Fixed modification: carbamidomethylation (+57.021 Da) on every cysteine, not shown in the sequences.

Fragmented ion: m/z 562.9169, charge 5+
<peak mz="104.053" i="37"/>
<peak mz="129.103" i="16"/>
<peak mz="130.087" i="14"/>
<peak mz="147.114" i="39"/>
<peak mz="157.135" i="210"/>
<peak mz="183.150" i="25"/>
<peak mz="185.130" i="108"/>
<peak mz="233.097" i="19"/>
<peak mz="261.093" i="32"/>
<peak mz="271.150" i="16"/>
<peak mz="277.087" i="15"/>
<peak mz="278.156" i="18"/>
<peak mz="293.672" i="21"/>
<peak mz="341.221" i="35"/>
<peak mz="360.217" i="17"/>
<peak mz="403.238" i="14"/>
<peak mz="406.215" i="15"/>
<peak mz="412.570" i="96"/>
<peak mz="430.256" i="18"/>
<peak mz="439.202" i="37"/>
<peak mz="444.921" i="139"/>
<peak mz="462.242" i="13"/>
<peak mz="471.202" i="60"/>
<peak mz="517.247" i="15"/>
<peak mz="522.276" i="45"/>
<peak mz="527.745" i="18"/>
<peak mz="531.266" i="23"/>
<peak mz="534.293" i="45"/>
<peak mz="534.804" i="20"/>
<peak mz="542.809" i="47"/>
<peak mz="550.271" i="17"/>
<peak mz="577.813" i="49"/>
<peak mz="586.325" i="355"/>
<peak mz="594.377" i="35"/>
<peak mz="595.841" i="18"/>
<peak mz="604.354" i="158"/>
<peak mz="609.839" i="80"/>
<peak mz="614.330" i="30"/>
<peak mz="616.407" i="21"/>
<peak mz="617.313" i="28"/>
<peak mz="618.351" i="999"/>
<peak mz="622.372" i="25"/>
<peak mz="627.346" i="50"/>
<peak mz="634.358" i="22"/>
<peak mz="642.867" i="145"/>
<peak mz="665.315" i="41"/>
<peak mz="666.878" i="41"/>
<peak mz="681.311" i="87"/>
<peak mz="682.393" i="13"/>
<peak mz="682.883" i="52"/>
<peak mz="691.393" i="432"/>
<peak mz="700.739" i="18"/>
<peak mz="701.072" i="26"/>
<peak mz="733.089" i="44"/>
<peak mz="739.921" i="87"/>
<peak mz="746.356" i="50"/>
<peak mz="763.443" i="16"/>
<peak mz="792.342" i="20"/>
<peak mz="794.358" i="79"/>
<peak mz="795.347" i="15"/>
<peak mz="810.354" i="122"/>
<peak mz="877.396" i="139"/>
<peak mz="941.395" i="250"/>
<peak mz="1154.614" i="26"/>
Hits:
1. KREEAPSLRPAPPPISGGGYRPRPPK | 0.90
Backbone bonds with an ion: 11 of 25 | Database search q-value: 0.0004 | Taxon: Zalophus californianus | Precursor neutral mass: 2809.548 Da
Annotated peaks: 618.351 [b11^2+], 691.393 [y13^2+], 586.325 [y11^2+], 642.867 [y12^2+], 444.921 [b12^3+], 412.570 [b11^3+], 739.921 [y14^2+], 609.839 [b11-17^2+], 682.883 [y13-17^2+], 577.813 [y11-17^2+], 542.809 [y10^2+], 534.293 [y10-17^2+], 733.089 [y21^3+], 666.878 [b12^2+], 147.114 [y1], 341.221 [y3], 594.377 [y5], 614.330 [b5], 701.072 [y20^3+ 13C], 1154.614 [y11-17], 622.372 [int(PSLRPA)], 634.358 [y12-17^2+], 700.739 [y20^3+], 129.103 [y1-18], 130.087 [y1-17], 682.393 [y13-18^2+]
Further peaks fit a co-eluting peptide: ALMEM[Oxidation]QQMK/2 at m/z 563.26, with 185.130 [b2], 278.156 [y2], 406.215 [y3], 681.311 [y5], 810.354 [y6], 941.395 [y7]

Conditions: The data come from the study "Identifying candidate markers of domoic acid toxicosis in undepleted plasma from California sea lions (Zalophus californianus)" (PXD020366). Sample: Zalophus californianus. Plasma diluted, reduced (DTT), alkylated (chloroacetamide), LysC/trypsin digested, C18 spin-column cleanup; nanoLC C18 65 min gradient on Orbitrap Fusion Lumos, positive mode, data-dependent HCD, high-resolution MS1 and MS2, label-free MS1 quantification. Sample details: material: plasma, undepleted. Proteins were proteolysed with trypsin. Tandem mass spectra were obtained on Orbitrap Fusion Lumos.